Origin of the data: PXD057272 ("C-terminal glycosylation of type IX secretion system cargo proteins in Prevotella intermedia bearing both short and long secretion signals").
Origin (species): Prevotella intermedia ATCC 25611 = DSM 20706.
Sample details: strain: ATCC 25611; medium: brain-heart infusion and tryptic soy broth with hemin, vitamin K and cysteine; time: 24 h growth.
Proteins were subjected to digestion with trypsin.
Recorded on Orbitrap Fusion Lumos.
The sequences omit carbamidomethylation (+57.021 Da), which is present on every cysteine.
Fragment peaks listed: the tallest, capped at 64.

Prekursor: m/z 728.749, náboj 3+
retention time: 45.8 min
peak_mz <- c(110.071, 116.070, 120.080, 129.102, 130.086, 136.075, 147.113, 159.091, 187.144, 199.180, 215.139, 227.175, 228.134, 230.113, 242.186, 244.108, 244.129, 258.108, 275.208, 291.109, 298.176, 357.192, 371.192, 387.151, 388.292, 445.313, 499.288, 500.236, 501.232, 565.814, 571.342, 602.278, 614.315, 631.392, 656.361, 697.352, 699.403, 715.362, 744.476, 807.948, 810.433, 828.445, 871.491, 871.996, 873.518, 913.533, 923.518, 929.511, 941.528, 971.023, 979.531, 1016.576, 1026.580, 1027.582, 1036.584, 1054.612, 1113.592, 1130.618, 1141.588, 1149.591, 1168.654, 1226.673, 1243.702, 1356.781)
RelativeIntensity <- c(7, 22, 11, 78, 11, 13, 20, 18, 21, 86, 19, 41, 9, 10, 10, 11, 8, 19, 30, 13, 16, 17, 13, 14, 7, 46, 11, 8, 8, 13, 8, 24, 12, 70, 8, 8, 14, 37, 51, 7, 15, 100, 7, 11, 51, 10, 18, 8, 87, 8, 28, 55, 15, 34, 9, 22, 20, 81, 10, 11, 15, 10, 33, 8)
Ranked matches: {"LLTDKGAEILNE(+14.02)EIWGLKK": 0.90}
Mods: methylation on E12
Elemental formula: C100H166N24O30
Intensity explained: 82%
Source protein: Small ribosomal subunit protein bS6 (rpsF, A0A0H5BL28)
Identified fragments: {"y1": 147.113, "y2": 275.208, "y3": 388.292, "y4": 445.313, "y5": 631.392, "y6": 744.476, "y7": 873.518, "y8": 1016.576, "y9": 1130.618, "y9 2+": 565.814, "y10": 1243.702, "y11": 1356.781, "y15 2+": 871.491, "y17 2+": 979.531, "b2": 227.175, "b5": 571.342, "b7": 699.403, "b8": 828.445, "b9": 941.528, "b10": 1054.612, "b11": 1168.654, "b12 2+": 656.361, "y1-H2O": 129.102, "y1-NH3": 130.086, "y9-NH3": 1113.592, "y10-NH3": 1226.673, "y17-NH3 2+": 971.023, "b8-H2O": 810.433, "b9-H2O": 923.518, "a2": 199.180, "a9": 913.533, "internal LT-CO": 187.144, "internal LT": 215.139, "internal LN": 228.134, "internal NE(+14.02)-CO": 230.113, "internal LK": 242.186, "internal WG": 244.108, "internal DK": 244.129, "internal NE(+14.02)": 258.108, "internal IWG": 357.192, "internal LNE(+14.02)": 371.192, "internal NE(+14.02)E": 387.151, "internal LNE(+14.02)E": 500.236, "Imm-W": 159.091, "y15 2+ M+1": 871.996}